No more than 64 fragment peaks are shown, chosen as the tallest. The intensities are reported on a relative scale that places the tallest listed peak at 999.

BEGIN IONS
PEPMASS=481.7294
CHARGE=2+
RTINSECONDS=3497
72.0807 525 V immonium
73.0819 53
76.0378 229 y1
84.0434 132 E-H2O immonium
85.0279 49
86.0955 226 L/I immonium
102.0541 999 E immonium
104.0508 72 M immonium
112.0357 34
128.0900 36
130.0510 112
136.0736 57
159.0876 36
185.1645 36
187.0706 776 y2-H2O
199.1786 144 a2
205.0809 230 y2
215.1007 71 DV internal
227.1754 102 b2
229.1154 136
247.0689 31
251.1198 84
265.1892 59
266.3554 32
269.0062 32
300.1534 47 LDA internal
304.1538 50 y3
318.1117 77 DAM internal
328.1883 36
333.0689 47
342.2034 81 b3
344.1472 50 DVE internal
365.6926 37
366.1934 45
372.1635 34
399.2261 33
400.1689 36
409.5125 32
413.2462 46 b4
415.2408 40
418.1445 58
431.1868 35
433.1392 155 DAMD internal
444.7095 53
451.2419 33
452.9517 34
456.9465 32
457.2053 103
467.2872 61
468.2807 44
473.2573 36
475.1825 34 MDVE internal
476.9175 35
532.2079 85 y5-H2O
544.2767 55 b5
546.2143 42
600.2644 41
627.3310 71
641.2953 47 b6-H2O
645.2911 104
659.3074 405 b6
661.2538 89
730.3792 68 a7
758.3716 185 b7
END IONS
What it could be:
1. LLDAMDVEG: secure, 99%
Modified residues: none; Theoretical neutral mass: 961.4426 Da; Error: +1.7 ppm; Explained intensity: 71%; Bonds covered: 7 of 8; From protein: Poly(3-hydroxyalkanoate) polymerase subunit PhaE (phaE, I3R9Z3); Neutral mass: 961.444 Da; Residues the ladder does not order: none

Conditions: The sample is from Haloferax mediterranei ATCC 33500. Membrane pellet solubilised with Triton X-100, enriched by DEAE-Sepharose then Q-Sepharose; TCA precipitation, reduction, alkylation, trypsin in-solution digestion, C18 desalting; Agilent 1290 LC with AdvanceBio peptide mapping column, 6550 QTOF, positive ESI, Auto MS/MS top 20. Sample details: strain: R-4 (ATCC 33500); material: membrane fraction (detergent micelles); genotype: wild type; treatment: anaerobic with 50 mM nitrate (denitrifying); time: 6 days anaerobic incubation; medium: 20% salt water with 0.5% yeast extract; extract: Triton X-100 solubilised membrane proteins; method: reversed-phase peptide LC, positive ESI QTOF, Auto MS/MS. The proteins had been digested by trypsin. Fragmentation technique: CID.